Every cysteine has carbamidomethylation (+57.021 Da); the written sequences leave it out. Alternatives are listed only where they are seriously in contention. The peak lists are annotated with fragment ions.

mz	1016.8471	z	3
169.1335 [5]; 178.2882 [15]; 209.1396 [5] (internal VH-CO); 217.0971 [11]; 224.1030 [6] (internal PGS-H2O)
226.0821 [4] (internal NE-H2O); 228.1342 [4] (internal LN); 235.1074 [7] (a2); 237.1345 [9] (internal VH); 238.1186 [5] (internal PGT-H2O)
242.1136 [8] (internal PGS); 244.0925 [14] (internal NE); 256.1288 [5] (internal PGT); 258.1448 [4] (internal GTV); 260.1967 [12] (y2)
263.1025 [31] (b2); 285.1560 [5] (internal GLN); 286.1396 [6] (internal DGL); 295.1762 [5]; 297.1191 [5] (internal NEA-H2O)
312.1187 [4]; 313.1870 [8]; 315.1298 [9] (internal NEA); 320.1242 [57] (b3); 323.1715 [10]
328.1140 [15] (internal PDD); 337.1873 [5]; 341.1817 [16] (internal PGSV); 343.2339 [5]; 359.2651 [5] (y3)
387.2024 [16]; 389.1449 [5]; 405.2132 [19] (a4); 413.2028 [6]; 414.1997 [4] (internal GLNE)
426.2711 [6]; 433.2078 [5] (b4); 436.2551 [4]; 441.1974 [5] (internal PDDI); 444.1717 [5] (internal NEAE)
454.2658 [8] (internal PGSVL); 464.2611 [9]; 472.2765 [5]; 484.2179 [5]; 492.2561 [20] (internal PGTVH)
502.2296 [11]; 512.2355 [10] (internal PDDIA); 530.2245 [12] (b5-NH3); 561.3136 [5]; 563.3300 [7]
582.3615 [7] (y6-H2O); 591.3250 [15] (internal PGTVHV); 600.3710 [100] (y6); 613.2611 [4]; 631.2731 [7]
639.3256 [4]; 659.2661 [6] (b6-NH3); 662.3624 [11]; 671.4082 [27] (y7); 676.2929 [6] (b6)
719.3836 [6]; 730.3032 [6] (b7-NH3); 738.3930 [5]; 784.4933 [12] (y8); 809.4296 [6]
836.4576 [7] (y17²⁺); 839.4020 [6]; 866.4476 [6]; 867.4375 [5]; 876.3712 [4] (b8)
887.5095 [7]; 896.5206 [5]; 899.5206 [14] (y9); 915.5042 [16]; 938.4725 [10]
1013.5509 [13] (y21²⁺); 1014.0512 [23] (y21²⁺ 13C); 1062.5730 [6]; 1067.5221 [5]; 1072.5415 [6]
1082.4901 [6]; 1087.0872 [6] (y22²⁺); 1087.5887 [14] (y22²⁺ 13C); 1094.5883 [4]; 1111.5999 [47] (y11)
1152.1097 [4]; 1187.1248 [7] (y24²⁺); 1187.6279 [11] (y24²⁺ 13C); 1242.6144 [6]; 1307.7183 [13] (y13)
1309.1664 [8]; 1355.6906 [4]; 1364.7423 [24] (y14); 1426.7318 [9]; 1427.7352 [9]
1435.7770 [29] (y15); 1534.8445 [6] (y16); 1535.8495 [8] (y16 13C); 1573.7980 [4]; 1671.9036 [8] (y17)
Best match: FDGLNEAEFPGTVHVAGPVPDDIAPGSVLK
Confidence: 0.99
Elemental formula: C138H210N34O44; Error: -1.5 ppm; Explained intensity: 70%; Cleavages seen: 18 of 29; From protein: PTS system glucitol/sorbitol-specific EIIA component (srlB, P05706); Position in protein: 88-117; Order taken from the database: F1-D2, N5-E6, A7-E8, P10-V13, P18-V19, P20-D21, P25-S27, L29-K30

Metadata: The biological material was derived from Escherichia coli. The study develops and validates false-discovery-rate estimation for protein-protein interactions identified by crosslinking mass spectrometry in E. coli. In this dataset, complexes affinity-purified from E. coli K12 strains with endogenously SPA-tagged RpoB, NusG or YacL were crosslinked with the photoactivatable crosslinker sulfo-SDA. Crosslinked peptides were separated by size exclusion and acquired per fraction in duplicate injections to map the binding site of YacL on RNA polymerase. enzyme=trypsin. Acquisition was done on Orbitrap Fusion Lumos.